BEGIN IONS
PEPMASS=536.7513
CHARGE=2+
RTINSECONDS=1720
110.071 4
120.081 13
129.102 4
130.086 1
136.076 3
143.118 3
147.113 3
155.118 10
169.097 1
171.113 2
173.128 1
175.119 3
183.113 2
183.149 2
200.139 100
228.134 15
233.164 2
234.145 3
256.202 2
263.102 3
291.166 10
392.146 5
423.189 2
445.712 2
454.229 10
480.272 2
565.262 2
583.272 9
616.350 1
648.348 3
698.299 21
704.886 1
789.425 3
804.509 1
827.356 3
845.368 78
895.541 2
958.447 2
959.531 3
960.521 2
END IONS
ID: [+57.0215]-GLFDEYGSK - medium
Measured neutral mass: 1071.488 Da
Assignments:
ion	m/z
a2+	200.139
y7+	845.368
y6+	698.299
b2+	228.134
imm. F	120.081
y4+	454.229
y3+	291.166
y5+	583.272
int(FDE)	392.146
y1-H2O+	129.102
y7-H2O+	827.356
y1+	147.113
imm. Y	136.076
y2+	234.145
int(FD)	263.102
y7++	423.189
y8+	958.447
y5-H2O+	565.262
y1-NH3+	130.086

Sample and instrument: Sample organism: Scophthalmus maximus. Recorded for this sample: material: liver lipid droplets; time: 48 hours post-injection; treatment: PBS injection (control). Digestion of the proteins employed trypsin. Run on Q Exactive HF, fragmented with HCD.